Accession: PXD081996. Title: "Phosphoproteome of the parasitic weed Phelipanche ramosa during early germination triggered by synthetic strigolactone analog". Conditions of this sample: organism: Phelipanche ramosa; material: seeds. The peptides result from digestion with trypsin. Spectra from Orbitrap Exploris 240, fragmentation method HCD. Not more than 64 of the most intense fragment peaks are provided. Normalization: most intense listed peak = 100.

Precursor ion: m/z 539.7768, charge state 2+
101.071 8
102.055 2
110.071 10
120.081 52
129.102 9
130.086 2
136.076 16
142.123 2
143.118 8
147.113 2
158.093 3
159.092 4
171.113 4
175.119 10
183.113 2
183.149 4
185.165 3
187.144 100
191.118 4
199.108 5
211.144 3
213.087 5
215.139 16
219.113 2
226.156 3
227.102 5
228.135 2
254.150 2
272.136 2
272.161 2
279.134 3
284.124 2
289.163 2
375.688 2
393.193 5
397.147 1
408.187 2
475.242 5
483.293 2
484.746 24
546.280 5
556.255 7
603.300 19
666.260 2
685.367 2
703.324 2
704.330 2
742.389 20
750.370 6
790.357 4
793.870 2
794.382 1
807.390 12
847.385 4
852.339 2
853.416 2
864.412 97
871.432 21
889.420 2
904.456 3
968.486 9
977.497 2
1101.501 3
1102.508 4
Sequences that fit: {"TLGGFGAWNR": "near certain, 99%"}
Elemental formula: C49H71N15O13 | Bond coverage: 9 of 9 | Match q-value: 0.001 | Neutral mass: 1077.539 Da | Order not shown by the fragments: none
Assignments: F immonium 120.081; internal LG-CO 143.118; y1-NH3 158.093; W immonium 159.092; internal LG 171.113; y1 175.119; a2 187.144; b2 215.139; internal LGG 228.135; b3-H2O 254.150; y2-NH3 272.136; b3 272.161; y2 289.163; y6 2+ 375.688; y3 475.242; y4 546.280; y5 603.300; y6 750.370; y7-NH3 790.357; y7 807.390; y8-NH3 847.385; y8 864.412; y9 977.497